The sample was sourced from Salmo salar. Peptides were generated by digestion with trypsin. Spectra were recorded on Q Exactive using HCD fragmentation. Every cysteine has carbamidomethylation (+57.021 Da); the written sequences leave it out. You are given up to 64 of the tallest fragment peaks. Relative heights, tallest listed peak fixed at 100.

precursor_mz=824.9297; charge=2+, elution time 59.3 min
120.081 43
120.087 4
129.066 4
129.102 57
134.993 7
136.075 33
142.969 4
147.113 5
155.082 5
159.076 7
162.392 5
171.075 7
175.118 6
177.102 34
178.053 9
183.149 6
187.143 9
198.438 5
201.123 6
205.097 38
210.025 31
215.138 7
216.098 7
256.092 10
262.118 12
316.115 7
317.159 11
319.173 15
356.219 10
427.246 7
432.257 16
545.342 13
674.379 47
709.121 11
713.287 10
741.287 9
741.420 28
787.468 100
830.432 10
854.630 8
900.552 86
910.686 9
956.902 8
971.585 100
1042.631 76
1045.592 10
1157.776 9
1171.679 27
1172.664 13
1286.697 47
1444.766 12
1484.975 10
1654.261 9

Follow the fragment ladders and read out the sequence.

Precursor at m/z 824.9297 and 2+, hence neutral mass 1647.845 Da.

y series (read from the C-terminus; start 19.018, water plus a proton):
y1 175.118: +156.100 = R
y3 319.173: +144.055 = possibly G + S
y4 432.257: +113.084 = L/I
y5 545.342: +113.085 = L/I
y6 674.379: +129.037 = E
y7 787.468: +113.089 = L/I
y8 900.552: +113.084 = L/I
y9 971.585: +71.033 = A
y10 1042.631: +71.046 = A
y11 1171.679: +129.048 = E
y12 1286.697: +115.018 = D
y14 1444.766: +158.069 = possibly A + S, or G + T
From the final y ion to the whole peptide (MH+): 204.09 = possibly F + G

b series, read from the N-terminus, beginning at a proton (1.007):
b2 205.097: +204.090 = possibly F + G
b3 262.118: +57.021 = G

Given the precursor mass, the b ion at 262.118 and the y ion at 1286.697 break bonds that are 101.04 apart: T

Putting the steps together: [204.090]GTDEAALLELL[144.055]R. This is not a full sequence. I and L are not distinguished.

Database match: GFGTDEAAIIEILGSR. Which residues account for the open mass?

GF accounts for the 204.090 gap (calc. 204.090).
GS accounts for the 144.055 gap (calc. 144.053).
The whole peptide comes to 1647.847 Da, against 1647.845 measured.

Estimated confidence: 0.99
Peak assignments:
- y1, 175.118
- y3, 319.173
- y4, 432.257
- y5, 545.342
- y6, 674.379
- y7, 787.468
- y8, 900.552
- y9, 971.585
- y10, 1042.631
- y11, 1171.679
- y12, 1286.697
- y14, 1444.766
- b2, 205.097
- b3, 262.118
- a2, 177.102
- internal-GT, 159.076
- internal-DEA, 316.115
- internal-IIE, 356.219
- imm F, 120.081